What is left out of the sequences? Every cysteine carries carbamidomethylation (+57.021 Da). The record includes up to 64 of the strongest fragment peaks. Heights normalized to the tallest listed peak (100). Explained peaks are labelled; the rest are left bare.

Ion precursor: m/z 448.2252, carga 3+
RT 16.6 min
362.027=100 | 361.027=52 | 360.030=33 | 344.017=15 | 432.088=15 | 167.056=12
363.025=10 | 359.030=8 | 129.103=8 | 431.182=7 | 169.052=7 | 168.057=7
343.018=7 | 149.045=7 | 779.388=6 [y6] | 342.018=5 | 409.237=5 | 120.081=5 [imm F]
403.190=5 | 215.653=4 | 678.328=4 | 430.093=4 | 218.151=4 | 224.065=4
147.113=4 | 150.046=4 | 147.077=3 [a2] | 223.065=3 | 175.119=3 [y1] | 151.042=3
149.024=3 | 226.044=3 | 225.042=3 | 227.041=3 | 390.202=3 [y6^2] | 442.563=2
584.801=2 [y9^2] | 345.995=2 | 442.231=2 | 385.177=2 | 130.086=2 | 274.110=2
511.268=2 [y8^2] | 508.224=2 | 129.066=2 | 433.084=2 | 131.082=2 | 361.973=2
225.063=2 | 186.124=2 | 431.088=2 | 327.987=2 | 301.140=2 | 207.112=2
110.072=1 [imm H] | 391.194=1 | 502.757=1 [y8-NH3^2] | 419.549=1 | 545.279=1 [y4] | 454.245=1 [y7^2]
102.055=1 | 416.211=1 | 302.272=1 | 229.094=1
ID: SSFNKPHNQQR
Match probability: 90%
Chemical formula: C56H87N21O18; Calculated monoisotopic mass: 1341.6538 Da; Error: -0.0 ppm; Explained intensity: 7%; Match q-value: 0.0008; Taxon: Ectocarpus siliculosus; Observed mass: 1341.654 Da; Stretches of unproven order: P6-H7, N8-Q10

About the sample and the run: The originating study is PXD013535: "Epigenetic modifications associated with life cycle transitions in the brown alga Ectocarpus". Organism: Ectocarpus siliculosus. Recorded for this sample: strain: Ec32; material: histones from isolated nuclei; extract: acid-extracted histones, SDS-PAGE gel band, protease digest. Proteolysis: trypsin. The fragmentation method was HCD, and the measurements were made on Q Exactive HF-X.